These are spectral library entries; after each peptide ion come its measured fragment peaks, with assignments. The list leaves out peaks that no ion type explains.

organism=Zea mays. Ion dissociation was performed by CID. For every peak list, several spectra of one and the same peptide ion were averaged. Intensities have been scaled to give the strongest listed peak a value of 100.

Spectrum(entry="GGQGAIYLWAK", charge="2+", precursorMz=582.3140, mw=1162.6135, m_z=[218.146, 257.121, 300.127, 354.133, 371.167, 404.222, 405.212, 463.230, 467.231, 517.307, 680.367, 742.380, 760.387, 793.454, 864.497, 921.510, 1032.546], rel_int=[6, 7, 14, 23, 14, 40, 18, 10, 8, 22, 85, 8, 13, 60, 34, 100, 8], label=["y2", "int(QGA)", "b4", "b5-NH3", "b5", "y3", "int(GAIY)", "int(YLW)", "b6-NH3", "y4", "y5", "b8-H2O", "b8", "y6", "y7", "y8", "y9-NH3"])
Certainty: 99%

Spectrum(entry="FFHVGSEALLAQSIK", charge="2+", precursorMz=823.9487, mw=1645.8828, m_z=[237.128, 347.223, 414.184, 432.196, 475.279, 503.268, 531.263, 546.315, 588.284, 657.304, 659.400, 675.314, 676.870, 685.339, 694.345, 750.403, 772.481, 786.347, 804.357, 814.932, 843.518, 875.393, 972.556, 988.477, 1059.591, 1101.557, 1116.612, 1172.600, 1215.681, 1300.654], rel_int=[6, 10, 9, 95, 10, 13, 58, 20, 18, 4, 13, 10, 100, 13, 8, 17, 13, 4, 12, 18, 17, 12, 10, 15, 18, 11, 79, 7, 28, 5], label=["int(HV)", "y3", "b3-H2O", "b3", "y4", "a4", "b4", "y5", "b5", "b6-H2O", "y6", "b6", "y13++", "b13-H2O++", "b13++", "y14++", "y7", "b7-H2O", "b7", "precursor-H2O++", "y8", "b8", "y9", "b9", "y10", "b10", "y11", "b11", "y12", "b12"])
Certainty: 99%

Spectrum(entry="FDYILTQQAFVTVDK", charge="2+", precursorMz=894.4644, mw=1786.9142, m_z=[361.200, 426.159, 462.248, 511.247, 539.242, 561.317, 652.325, 708.383, 735.362, 753.365, 779.419, 885.438, 907.476, 1035.534, 1136.582, 1249.663], rel_int=[14, 100, 45, 33, 71, 23, 36, 29, 16, 32, 41, 21, 36, 43, 74, 46], label=["y3", "b3", "y4", "a4", "b4", "y5", "b5", "y6", "b6-H2O", "b6", "y7", "precursor-H2O++", "y8", "y9", "y10", "y11"])
Certainty: 99%

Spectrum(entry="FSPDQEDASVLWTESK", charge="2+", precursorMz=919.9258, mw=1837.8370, m_z=[120.084, 129.102, 147.118, 185.094, 207.112, 213.090, 234.146, 341.146, 345.177, 363.188, 464.240, 470.194, 650.325, 763.416, 802.895, 862.471, 949.525, 1020.540, 1135.578, 1264.625, 1265.608, 1507.725], rel_int=[9, 7, 7, 16, 9, 41, 52, 71, 16, 21, 100, 39, 96, 59, 27, 25, 43, 50, 82, 41, 14, 9], label=["Imm-F", "y1-H2O", "y1", "int(SP)", "a2", "int(PD)", "y2", "int(PDQ)", "y3-H2O", "y3", "y4", "int(PDQE)", "y5", "y6", "y14++", "y7", "y8", "y9", "y10", "y11", "y11 M+1", "y13"])
Certainty: 99%

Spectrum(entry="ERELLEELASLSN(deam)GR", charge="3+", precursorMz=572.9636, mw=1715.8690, m_z=[232.137, 259.089, 347.161, 434.192, 450.217, 506.758, 528.267, 529.263, 542.276, 547.273, 623.340, 634.306, 641.351, 687.333, 705.341, 770.391, 899.433, 1012.515, 1083.561, 1152.580], rel_int=[8, 5, 8, 65, 12, 7, 12, 7, 11, 44, 7, 98, 31, 14, 64, 41, 100, 23, 16, 7], label=["y2", "int(EE)", "y3", "y4", "b7++", "b8++", "b4", "y5-H2O", "b9++", "y5", "b5-H2O", "y6", "b5", "y7-H2O", "y7", "b6", "b7", "b8", "b9", "b10-H2O"])
Certainty: 99%